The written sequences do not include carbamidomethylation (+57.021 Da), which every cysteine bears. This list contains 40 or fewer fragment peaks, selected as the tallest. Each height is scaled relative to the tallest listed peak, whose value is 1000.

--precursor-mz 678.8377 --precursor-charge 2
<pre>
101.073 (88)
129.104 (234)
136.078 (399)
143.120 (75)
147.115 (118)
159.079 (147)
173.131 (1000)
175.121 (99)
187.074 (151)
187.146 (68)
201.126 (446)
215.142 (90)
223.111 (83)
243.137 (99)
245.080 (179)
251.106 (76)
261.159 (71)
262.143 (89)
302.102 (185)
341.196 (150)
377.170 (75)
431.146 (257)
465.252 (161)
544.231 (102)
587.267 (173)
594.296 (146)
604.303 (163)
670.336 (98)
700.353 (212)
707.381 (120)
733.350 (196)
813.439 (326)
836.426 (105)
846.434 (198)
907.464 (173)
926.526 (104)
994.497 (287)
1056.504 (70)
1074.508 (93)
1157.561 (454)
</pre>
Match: DADEILIMDHGK
Est. probability: 0.99
Modified residues: none; Monoisotopic mass: 1355.6391 Da; Mass error: +16.0 ppm; Explained intensity: 29%; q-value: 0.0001; Source protein: ABC transporter ATP-binding protein (RAK27_02470, A0AAW9K5C0); Location: 536-547; Taxon: Carnobacterium maltaromaticum; Measured neutral mass: 1355.661 Da; Residues whose order the peaks leave open: D1-A2, M8-D9, H10-G11
Explained peaks: 147.115 = y1; 341.196 = y3; 587.267 = y5; 700.353 = y6; 813.439 = y7; 926.526 = y8; 187.074 = b2; 302.102 = b3; 431.146 = b4; 544.231 = b5; 129.104 = y1-H2O; 159.079 = a2
Probable second peptide in the scan: TVYSAEIEGFNK, 2+, precursor 679.34. Ions: 201.126 = b2; 261.159 = y2; 465.252 = y4; 594.296 = y5; 707.381 = y6; 836.426 = y7; 907.464 = y8; 994.497 = y9; 1157.561 = y10

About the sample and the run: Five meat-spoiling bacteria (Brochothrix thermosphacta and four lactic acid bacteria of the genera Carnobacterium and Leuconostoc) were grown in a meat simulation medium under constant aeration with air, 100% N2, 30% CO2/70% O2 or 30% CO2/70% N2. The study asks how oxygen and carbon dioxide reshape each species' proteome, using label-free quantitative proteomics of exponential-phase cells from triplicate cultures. Recorded for this sample: material: bacterial cells; medium: meat simulation medium; time: exponential growth phase. Peptides were generated by digestion with trypsin. Acquired on Q Exactive HF-X with HCD.